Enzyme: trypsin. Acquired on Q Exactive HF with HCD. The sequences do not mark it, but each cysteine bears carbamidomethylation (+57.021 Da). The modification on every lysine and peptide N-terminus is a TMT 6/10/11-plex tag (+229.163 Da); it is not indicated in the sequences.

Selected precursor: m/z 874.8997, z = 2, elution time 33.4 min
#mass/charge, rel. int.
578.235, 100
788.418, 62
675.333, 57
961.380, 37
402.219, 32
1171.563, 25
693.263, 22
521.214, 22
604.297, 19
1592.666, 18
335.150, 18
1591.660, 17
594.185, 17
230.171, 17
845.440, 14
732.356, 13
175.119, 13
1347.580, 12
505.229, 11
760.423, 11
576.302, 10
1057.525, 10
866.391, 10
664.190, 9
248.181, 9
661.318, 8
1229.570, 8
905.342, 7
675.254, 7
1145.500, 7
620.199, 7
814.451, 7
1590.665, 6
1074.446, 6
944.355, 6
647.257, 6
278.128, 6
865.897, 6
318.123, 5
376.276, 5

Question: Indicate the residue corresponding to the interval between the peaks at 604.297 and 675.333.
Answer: The observed gap, 71.036, agrees with the residue mass of alanine (A), 71.037.

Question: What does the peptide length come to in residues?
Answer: It contains 14 residues.

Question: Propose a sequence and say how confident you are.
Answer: DCVALPNGDGGECR
Estimated probability: 99%

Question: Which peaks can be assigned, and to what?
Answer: [(578.24, "y_5"), (788.42, "b_5"), (675.33, "b_4"), (961.38, "y_9"), (1171.56, "b_9"), (693.26, "y_6"), (521.21, "y_4"), (604.30, "b_3"), (335.15, "y_2"), (230.17, "whole tag"), (175.12, "y_1"), (505.23, "b_2"), (760.42, "a_5"), (576.30, "a_3"), (866.39, "precursor-17(2+)"), (675.25, "y_6-18"), (1145.50, "y_11"), (944.36, "y_9-17"), (865.90, "precursor-18(2+)"), (318.12, "y_2-17")]